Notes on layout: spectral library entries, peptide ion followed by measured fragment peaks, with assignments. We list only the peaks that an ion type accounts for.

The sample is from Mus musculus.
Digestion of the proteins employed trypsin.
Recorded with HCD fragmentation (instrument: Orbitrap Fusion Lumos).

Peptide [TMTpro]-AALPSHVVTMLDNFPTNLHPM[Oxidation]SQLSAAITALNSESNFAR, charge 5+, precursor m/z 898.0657
110.072;41 "Imm-H"
120.081;39 "Imm-F"
175.119;17 "y_1"
432.258;36 "b_6-H2O++"
441.263;100 "b_6++"
447.290;15 "b_2"
490.797;88 "b_7++"
540.332;52 "b_8++"
560.374;51 "b_3"
563.295;15 "int PTNLH"
581.850;83 "b_9-H2O++"
590.855;51 "b_9++"
594.301;37 "y_5"
647.371;26 "b_10-H2O++"
656.376;21 "b_10++"
712.919;20 "b_11++"
723.344;23 "y_6"
726.448;14 "b_5-H2O"
744.459;42 "b_5"
770.432;56 "b_12++"
810.376;49 "y_7"
827.453;52 "b_13++"
881.522;11 "b_6"
900.988;35 "b_14++"
907.394;23 "y_8-NH3"
924.419;92 "y_8"
1020.477;12 "y_9-NH3"
1037.503;48 "y_9"
1108.539;28 "y_10"
1192.569;10 "y_11-NH3"
1209.590;37 "y_11"
Probability: 99%

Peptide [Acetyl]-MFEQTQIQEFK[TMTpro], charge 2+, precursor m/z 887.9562
101.071;11 "Imm-Q"
120.081;100 "Imm-F"
212.103;20 "int QT-H2O"
230.114;20 "int QT"
240.099;16 "int EQ-H2O"
249.124;20 "int FE-CO"
258.108;17 "int EQ"
277.118;74 "int FE"
305.214;27 "whole tag"
321.127;49 "b_2"
340.162;11 "int QTQ-H2O"
358.174;9 "int QTQ"
405.177;26 "int FEQ"
450.170;33 "b_3"
451.320;87 "y_1"
598.389;68 "y_2"
661.265;22 "b_5-H2O"
679.278;24 "b_5"
709.421;11 "y_3-H2O"
727.432;41 "y_3"
837.483;13 "y_4-H2O"
838.466;23 "y_4-NH3"
855.491;50 "y_4"
968.577;27 "y_5"
1197.678;11 "y_7"
Probability: 99%

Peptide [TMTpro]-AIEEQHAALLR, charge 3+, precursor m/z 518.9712
101.071;13 "Imm-Q"
102.055;21 "Imm-E"
110.071;80 "Imm-H"
175.119;43 "y_1"
209.104;12 "int HA"
271.177;13 "y_2-NH3"
305.215;17 "whole tag"
340.714;23 "y_6++"
376.252;54 "b_1"
401.288;12 "y_3"
472.325;49 "y_4"
489.336;54 "b_2"
506.774;12 "b_6++"
543.362;100 "y_5"
618.379;55 "b_3"
680.422;49 "y_6"
747.423;42 "b_4"
791.454;11 "y_7-NH3"
808.481;11 "y_7"
875.481;37 "b_5"
937.523;11 "y_8"
1066.566;12 "y_9"
1067.569;15 "y_9 iso1"
Probability: 99%